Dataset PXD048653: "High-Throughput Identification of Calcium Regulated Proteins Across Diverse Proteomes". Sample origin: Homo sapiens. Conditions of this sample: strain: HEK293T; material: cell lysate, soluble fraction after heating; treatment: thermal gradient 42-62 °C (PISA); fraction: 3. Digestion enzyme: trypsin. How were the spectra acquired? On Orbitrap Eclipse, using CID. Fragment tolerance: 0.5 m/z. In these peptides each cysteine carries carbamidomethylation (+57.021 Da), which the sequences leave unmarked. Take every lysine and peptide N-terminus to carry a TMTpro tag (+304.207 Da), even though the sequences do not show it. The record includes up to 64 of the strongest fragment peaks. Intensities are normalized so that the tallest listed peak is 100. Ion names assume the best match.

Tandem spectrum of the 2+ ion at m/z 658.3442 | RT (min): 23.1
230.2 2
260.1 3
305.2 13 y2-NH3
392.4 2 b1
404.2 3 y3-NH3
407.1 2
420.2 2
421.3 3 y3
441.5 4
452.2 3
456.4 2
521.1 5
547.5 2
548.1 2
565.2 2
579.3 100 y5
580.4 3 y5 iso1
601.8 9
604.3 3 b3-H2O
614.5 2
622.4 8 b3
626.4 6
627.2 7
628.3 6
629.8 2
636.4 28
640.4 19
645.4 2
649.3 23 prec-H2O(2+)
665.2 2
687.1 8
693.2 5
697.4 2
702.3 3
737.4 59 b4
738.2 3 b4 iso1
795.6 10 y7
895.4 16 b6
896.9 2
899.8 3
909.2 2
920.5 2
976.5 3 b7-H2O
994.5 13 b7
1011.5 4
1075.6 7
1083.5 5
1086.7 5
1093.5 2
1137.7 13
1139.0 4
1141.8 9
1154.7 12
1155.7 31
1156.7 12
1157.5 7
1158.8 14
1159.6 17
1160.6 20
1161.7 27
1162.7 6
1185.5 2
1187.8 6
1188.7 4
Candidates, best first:
  SETDGTVFR [0.99]
PTMs: only the fixed ones; Elemental formula: C50[13C]7H91N13[15N]2O20; Precursor error: -0.1 ppm; Explained intensity: 43%; Cleavages seen: 6 of 8; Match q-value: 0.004; Source protein: RWD domain-containing protein 3 (RWDD3, Q9Y3V2); Residues the ladder does not order: G5-T6, F8-R9